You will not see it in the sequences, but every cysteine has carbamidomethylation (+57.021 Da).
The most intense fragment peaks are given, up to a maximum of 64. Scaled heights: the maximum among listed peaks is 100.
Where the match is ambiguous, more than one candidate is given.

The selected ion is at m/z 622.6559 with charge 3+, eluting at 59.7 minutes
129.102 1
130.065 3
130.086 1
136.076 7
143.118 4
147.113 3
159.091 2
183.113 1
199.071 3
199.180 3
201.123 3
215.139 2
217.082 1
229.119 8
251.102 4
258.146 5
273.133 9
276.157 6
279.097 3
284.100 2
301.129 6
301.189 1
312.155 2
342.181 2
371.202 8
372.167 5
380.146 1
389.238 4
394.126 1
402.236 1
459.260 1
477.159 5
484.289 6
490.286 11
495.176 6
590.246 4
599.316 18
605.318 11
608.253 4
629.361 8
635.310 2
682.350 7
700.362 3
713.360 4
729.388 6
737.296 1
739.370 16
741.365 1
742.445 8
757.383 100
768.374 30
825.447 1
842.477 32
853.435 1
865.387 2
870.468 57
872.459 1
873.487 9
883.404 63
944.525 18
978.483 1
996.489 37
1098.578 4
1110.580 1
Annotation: {"y1 +K": 147.113, "y2 +E": 276.157, "y3 +L": 389.238, "y4 +T": 490.286, "y5 +D": 605.318, "y6 +Y": 768.374, "y7 +D": 883.404, "y8 +I": 996.489, "b3 +RVD": 371.202, "b4 +I": 484.289, "b5 +D": 599.316, "b6 +T": 700.362, "b7 +G": 757.383, "b8 +I": 870.468, "b10 +ID": 1098.578, "b13(2+) +YDT": 739.370, "y1-H2O": 129.102, "y1-NH3": 130.086, "y2-H2O": 258.146, "y7-H2O": 865.387, "y8-H2O": 978.483, "b6-H2O": 682.350, "b8-NH3": 853.435, "a7": 729.388, "a8": 842.477, "internal DT-H2O": 199.071, "internal DI-CO": 201.123, "internal TL": 215.139, "internal DT": 217.082, "internal DI": 229.119, "internal DY-CO": 251.102, "internal DY": 279.097, "internal YDT": 380.146, "internal DYD": 394.126, "imm. Y": 136.076}
Peptide: RVDIDTGIIDYDTLEK (0.99)
Mass error: +2.2 ppm
Matched intensity: 80%
Cleavages seen: 13 of 15
Protein: Serine hydroxymethyltransferase (SMACR_03713, A0A8S9A4H1)
Residues: 245-260

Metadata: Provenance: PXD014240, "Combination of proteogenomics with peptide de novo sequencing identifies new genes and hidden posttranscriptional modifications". Species sampled: Sordaria macrospora. Sample conditions: strain: R19027 (wild type); genotype: wild type; genome: PRJNA391581; material: mycelium; time: 7 days; medium: BMM liquid medium; method: trypsin digestion, pH 8. Proteolysis: trypsin.